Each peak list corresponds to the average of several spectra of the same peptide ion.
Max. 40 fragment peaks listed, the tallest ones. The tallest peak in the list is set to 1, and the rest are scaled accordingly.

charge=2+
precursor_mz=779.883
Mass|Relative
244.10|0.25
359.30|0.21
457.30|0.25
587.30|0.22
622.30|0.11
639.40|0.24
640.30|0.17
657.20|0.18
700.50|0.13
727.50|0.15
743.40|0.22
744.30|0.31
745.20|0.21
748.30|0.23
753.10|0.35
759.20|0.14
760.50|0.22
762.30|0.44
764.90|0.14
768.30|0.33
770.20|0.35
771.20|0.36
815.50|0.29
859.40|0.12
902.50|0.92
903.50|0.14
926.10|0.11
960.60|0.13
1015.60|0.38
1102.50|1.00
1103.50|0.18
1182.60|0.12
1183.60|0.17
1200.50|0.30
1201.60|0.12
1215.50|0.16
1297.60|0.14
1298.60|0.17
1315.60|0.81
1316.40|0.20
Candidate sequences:
- NDNLSLSDLDLDPK [0.99]
PTMs: none
Formula: C65H107N17O27
Theoretical neutral mass: 1557.7522 Da
Protein: DNA-directed RNA polymerase III subunit rpc31 (rpc31, Q8WZJ8)
Protein's organism: Schizosaccharomyces pombe
Order not shown by the fragments: N1-N3, D10-L11, P13-K14
Interpreted peaks: 1102.50 = y10, 902.50 = y8, 1315.60 = b12, 1015.60 = y9, 771.20 = p-H2O++, 744.30 = b7, 1200.50 = b11, 815.50 = y7, 244.10 = y2, 457.30 = b4, 639.40 = b6-H2O, 587.30 = y5, 359.30 = y3, 1316.40 = b12 13C, 1103.50 = y10 13C, 657.20 = b6, 1298.60 = b12-NH3, 1183.60 = b11-NH3, 1215.50 = y11, 903.50 = y8 13C, 1297.60 = b12-H2O, 700.50 = y6, 1201.60 = b11 13C, 859.40 = b8, 1182.60 = b11-H2O

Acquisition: The origin of the sample is Schizosaccharomyces pombe. Precursors were fragmented using CID. Low-resolution MS/MS; allow 0.5 m/z on fragment masses.